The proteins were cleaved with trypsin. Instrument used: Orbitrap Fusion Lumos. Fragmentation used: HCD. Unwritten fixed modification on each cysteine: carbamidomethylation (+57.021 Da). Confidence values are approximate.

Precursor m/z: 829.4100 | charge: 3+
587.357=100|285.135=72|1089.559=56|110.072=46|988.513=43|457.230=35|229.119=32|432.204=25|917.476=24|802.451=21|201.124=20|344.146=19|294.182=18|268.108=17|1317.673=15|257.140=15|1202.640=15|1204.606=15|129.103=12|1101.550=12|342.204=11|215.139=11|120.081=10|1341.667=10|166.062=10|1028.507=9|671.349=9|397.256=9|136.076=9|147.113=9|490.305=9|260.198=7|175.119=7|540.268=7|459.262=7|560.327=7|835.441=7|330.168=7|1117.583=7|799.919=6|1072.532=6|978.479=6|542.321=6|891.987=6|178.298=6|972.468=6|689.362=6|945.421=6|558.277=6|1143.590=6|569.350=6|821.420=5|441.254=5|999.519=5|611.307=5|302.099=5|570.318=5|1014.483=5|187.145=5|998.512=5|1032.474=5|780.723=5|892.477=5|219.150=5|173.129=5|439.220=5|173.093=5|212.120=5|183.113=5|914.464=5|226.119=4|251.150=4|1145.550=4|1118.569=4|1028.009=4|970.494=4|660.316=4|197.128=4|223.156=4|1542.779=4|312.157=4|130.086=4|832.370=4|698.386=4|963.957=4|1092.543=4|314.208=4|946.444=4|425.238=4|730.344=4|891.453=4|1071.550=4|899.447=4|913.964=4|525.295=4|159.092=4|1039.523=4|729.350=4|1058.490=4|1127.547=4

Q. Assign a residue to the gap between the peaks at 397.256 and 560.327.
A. The gap is 163.071, which matches tyrosine (Y), residue mass 163.063.

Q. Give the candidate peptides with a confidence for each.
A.
#1 FHFVEGDISIHSEWIEYHIK 99%

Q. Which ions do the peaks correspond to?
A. b2 = 285.135, immonium H = 110.072, y7 = 988.513, b3 = 432.204, y6 = 802.451, a2 = 257.140, y9 = 1204.606, y1-H2O = 129.103, y18^2+ = 1101.550, immonium F = 120.081, y10 = 1341.667, y17^2+ iso1 = 1028.507, y5-H2O = 671.349, y3 = 397.256, immonium Y = 136.076, y1 = 147.113, y2 = 260.198, y4 = 560.327, y8 = 1117.583, y16^2+ = 978.479, y5 = 689.362, EGD internal = 302.099, b9-H2O = 1014.483, b9 = 1032.474, y15^2+ iso1 = 914.464, b10 = 1145.550, y17^2+ = 1028.009, b5 = 660.316, y1-NH3 = 130.086, b7 = 832.370, b16^2+ = 963.957, y18-H2O^2+ = 1092.543, ISI internal = 314.208, b15^2+ = 899.447, y15^2+ = 913.964, immonium W = 159.092, b10-H2O = 1127.547
Probably co-isolated: LDLDLTADSQPPVFK (2+, m/z 829.94): b2 = 229.119, y2 = 294.182, b3 = 342.204, b4 = 457.230, y4 = 490.305, b5 = 570.318, y5 = 587.357, y8 = 917.476, y10 = 1089.559, y11 = 1202.640, y12 = 1317.673